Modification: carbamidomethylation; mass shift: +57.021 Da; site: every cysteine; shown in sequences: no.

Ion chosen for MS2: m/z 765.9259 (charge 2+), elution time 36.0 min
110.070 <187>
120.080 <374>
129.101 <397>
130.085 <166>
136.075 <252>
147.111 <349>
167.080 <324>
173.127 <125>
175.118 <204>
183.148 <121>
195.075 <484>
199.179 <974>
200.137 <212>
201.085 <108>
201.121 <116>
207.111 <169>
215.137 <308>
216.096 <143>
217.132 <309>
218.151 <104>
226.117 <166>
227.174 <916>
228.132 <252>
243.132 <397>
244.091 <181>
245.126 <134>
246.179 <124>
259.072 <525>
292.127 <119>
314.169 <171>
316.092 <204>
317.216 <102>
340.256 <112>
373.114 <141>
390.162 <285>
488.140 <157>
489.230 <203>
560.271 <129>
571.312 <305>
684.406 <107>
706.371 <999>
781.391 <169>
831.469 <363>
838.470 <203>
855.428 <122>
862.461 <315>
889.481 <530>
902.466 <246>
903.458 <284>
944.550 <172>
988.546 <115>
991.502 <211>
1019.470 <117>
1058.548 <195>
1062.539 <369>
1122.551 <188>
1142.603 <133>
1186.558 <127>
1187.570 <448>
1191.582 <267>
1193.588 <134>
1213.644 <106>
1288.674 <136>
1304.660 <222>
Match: IIIEAEGVPYEVAK
How sure: 99%
Chemical formula: C71H115N15O22 | Precursor error: +2.0 ppm | Bond coverage: 9 of 13 | Precursor neutral mass: 1529.837 Da
Marked peaks: y1-H2O+ 129.101; y1-NH3+ 130.085; imm. Y 136.075; y1+ 147.111; a2+ 199.179; y2-H2O+ 200.137; y2-NH3+ 201.121; y2+ 218.151; b2+ 227.174; int(IEA) 314.169; y3+ 317.216; b3+ 340.256; int(PYE) 390.162; int(VPYE) 489.230; int(PYEVA) 560.271; y6+ 706.371; y8+ 862.461; y9+ 991.502; y10+ 1062.539; y11+ 1191.582; y12+ 1304.660
Probable co-eluting peptide: NETNEIFIPVAER (2+, m/z 766.39): y1+ 175.118; b2+ 244.091; y5+ 571.312; y7+ 831.469; y8+ 944.550; y11+ 1288.674

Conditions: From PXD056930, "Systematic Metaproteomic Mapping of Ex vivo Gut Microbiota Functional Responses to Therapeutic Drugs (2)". Conditions of this sample: organism: human gut metagenome; material: feces (ex vivo cultured gut microbiota). The proteins underwent trypsin digestion. MS2 spectra: HCD, acquired on Orbitrap Exploris 480.